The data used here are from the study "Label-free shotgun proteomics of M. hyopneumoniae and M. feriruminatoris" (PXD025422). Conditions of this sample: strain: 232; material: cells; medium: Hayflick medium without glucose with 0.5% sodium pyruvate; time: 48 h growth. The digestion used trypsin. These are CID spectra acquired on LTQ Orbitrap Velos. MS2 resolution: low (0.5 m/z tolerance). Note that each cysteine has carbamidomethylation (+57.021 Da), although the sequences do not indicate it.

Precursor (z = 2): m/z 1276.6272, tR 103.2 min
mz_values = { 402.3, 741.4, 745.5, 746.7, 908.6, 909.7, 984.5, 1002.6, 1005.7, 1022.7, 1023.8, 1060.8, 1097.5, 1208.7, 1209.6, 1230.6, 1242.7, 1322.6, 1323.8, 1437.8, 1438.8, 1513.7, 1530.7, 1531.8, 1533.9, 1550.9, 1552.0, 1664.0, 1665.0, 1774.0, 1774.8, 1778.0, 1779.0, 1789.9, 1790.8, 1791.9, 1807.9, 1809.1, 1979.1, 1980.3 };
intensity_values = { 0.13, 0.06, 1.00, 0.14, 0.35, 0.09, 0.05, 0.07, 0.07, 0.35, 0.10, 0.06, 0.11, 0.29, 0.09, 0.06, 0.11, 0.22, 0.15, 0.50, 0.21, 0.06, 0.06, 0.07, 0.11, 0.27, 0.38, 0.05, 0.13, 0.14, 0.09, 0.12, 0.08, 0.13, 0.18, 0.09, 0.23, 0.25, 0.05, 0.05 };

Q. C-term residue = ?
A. Arginine (R).

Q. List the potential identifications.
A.
- MINSQSNNILDNWNYPFVINR (99%)

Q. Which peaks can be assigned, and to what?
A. 745.5 [y6+]; 1437.8 [y11+]; 1022.7 [y8+]; 908.6 [y7+]; 1208.7 [y9+]; 1550.9 [y12+]; 1809.1 [b15+ isotope]; 1807.9 [b15+]; 1322.6 [y10+]; 1438.8 [y11+ isotope]; 1790.8 [b15-NH3+]; 1323.8 [y10+ isotope]; 746.7 [y6+ isotope]; 402.3 [y3+]; 1789.9 [b15-H2O+]; 1778.0 [y14+]; 1533.9 [y12-NH3+]; 1097.5 [y18++ or b10-H2O+]; 1023.8 [y8+ isotope]; 1209.6 [y9+ isotope]; 909.7 [y7+ isotope]; 1791.9 [b15-NH3+ isotope]; 1779.0 [y14+ isotope]; 1005.7 [y8-NH3+]; 1531.8 [b13+ isotope]; 1002.6 [b9+]; 1513.7 [b13-NH3+]; 1230.6 [b11+]; 1530.7 [b13+]; 1979.1 [y16+]; 1980.3 [y16+ isotope]; 1664.0 [y13+]; 984.5 [b9-H2O+]

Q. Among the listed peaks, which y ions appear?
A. y3, y6, y7, y8, y9, y10, y11, y12, y13, y14 and y16.